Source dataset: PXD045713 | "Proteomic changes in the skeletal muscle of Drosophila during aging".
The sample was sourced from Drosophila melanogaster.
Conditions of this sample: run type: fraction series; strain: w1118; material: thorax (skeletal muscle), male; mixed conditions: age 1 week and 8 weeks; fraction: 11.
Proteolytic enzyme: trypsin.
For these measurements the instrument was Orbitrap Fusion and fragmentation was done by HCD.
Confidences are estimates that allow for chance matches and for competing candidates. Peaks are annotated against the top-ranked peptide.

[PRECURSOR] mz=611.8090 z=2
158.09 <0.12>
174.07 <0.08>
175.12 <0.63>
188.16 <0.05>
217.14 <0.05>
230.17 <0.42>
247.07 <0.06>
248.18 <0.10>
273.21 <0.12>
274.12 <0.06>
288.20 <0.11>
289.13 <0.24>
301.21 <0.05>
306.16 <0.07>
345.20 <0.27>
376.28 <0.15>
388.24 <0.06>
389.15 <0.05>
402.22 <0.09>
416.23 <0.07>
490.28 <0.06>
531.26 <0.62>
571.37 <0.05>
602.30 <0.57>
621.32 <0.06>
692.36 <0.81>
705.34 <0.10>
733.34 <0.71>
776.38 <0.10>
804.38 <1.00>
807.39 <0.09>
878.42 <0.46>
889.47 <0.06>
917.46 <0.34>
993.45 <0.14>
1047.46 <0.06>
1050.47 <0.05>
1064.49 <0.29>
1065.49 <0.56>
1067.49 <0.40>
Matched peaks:
- y1, 175.12
- y2, 306.16
- y4, 490.28
- y5, 621.32
- y6, 692.36
- y7, 807.39
- y8, 878.42
- b1, 345.20
- b2, 416.23
- b3, 531.26
- b4, 602.30
- b5, 733.34
- b6, 804.38
- b7, 917.46
- y1-NH3, 158.09
- y2-NH3, 289.13
- y3-NH3, 402.22
- a2, 388.24
- a5, 705.34
- a6, 776.38
- a7, 889.47
- internal-AMA, 274.12
- internal-ADAM, 389.15
- whole tag, 230.17
Best hit: (tmt)-DADAMALMR [confident, 99%]
Modifications: a TMT 6/10/11-plex tag on the N-terminus
Precursor error: -1.2 ppm
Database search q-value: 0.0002
Protein: LD05247p (Dmel\CG8839, Q7K2E1)